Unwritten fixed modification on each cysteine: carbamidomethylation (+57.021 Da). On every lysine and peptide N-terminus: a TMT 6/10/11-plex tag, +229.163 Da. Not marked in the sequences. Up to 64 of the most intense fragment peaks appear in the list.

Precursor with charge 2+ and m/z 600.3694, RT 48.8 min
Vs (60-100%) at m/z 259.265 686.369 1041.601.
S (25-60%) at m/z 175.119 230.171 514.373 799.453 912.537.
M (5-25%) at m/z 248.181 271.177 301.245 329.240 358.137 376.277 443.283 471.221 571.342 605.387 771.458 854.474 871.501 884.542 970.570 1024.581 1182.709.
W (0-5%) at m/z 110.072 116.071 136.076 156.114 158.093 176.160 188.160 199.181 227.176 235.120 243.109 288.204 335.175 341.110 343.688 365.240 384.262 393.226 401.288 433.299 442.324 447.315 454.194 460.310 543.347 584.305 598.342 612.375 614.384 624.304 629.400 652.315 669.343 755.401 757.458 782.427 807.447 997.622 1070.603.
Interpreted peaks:
158.093	y1-NH3
175.119	y1
199.181	int. LI-CO
227.176	int. LI
230.171	cleaved tag
243.109	int. NQ
271.177	y2-NH3
288.204	y2
301.245	a1
329.240	b1
358.137	int. NQD
384.262	y3-NH3
401.288	y3
443.283	b2
471.221	int. NQDL
514.373	y4
543.347	a3
571.342	b3
612.375	y5-NH3
629.400	y5
669.343	b4-NH3
686.369	b4
757.458	y6
771.458	a5
782.427	b5-NH3
799.453	b5
854.474	y7-NH3
871.501	y7
884.542	a6
912.537	b6
Peptide: VNQDLIIR (confident)
PTMs: only the fixed ones
Calculated monoisotopic mass: 1198.7237 Da
Mass error: +0.5 ppm
Explained intensity: 58%
Bonds covered: 7 of 7
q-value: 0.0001
Source protein: L-asparaginase 1 (ansA, P26900)
Protein positions: 282-289
Taxon: Bacillus subtilis
Order not fixed by the main ion series: none

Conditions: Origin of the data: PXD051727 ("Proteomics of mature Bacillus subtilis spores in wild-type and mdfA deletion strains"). Species: Bacillus subtilis PY79. The sample: strain: PY79; material: mature spores; extract: high pH reversed-phase peptide fraction; fraction: 4. The proteins underwent trypsin digestion. For these measurements the instrument was Orbitrap Fusion.